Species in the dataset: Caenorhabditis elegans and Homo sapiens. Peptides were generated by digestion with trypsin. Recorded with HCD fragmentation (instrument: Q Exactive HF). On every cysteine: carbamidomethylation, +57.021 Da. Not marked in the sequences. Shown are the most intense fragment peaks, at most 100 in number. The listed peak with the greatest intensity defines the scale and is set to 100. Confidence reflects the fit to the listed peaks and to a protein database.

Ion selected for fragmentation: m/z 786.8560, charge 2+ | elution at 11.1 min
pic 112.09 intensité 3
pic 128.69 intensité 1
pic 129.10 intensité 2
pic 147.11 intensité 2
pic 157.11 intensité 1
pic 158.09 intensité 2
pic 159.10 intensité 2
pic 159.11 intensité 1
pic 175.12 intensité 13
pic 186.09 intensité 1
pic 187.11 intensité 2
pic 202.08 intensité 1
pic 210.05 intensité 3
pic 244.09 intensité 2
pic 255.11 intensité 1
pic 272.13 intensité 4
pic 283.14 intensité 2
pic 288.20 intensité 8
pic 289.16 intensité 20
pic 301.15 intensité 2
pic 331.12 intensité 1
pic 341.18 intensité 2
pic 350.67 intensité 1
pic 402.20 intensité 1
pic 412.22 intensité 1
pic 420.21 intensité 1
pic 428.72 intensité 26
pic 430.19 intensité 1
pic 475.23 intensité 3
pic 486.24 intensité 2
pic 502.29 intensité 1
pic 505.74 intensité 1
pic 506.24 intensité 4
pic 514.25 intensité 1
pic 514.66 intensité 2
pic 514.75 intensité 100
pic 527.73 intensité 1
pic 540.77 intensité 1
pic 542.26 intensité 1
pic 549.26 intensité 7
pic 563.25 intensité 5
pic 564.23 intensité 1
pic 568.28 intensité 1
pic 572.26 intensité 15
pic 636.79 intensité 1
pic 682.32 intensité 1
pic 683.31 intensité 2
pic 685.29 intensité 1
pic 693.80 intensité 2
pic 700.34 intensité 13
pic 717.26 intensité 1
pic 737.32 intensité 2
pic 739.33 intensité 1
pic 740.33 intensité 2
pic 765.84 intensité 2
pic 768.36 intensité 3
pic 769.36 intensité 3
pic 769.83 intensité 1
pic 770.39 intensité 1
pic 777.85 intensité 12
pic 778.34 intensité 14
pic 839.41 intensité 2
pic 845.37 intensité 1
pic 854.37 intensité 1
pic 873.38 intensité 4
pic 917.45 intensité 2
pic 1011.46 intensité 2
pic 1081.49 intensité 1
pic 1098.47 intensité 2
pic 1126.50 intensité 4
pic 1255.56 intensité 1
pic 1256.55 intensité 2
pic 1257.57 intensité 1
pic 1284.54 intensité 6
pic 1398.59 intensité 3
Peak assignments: 175.12 (y1 +R) | 289.16 (y2 +N) | 475.23 (y4 +GE) | 700.34 (y6 +PQ) | 428.72 (y7^2 +R) | 486.24 (y8^2 +D) | 514.75 (y9^2 +G) | 572.26 (y10^2 +N(deam)) | 636.79 (y11^2 +E) | 693.80 (y12^2 +N) | 737.32 (y13^2 +S) | 187.11 (b2 +VS) | 301.15 (b3 +N) | 430.19 (b4 +E) | 717.26 (b7 +N(deam)GD) | 873.38 (b8 +R) | 1098.47 (b10 +PQ) | 1284.54 (b12 +GE) | 1398.59 (b13 +N) | 157.11 (y1-18) | 158.09 (y1-17) | 272.13 (y2-17) | 682.32 (y6-18) | 683.31 (y6-17) | 839.41 (y7-17) | 420.21 (y7-17^2) | 1011.46 (y9-17) | 505.74 (y9-18^2) | 506.24 (y9-17^2) | 1126.50 (y10-17) | 563.25 (y10-18^2) | 685.29 (y12-17^2) | 283.14 (b3-18) | 159.11 (a2) | 402.20 (a4) | 845.37 (a8) | 1256.55 (a12) | 777.85 (prec-18^2) | 778.34 (prec-17^2) | 186.09 (internal QG) | 202.08 (internal SN) | 244.09 (internal NE) | 331.12 (internal SNE) | 112.09 (immonium R-17)
First choice: VSNEN(deam)GDRPQGENR
Estimated probability: 99%
Precursor mass error: +3.2 ppm; Explained intensity: 83%; Backbone bonds with an ion: 11 of 13; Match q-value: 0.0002; Taxon: Caenorhabditis elegans; Precursor neutral mass: 1571.697 Da; Residues whose order the peaks leave open: P9-Q10, G11-E12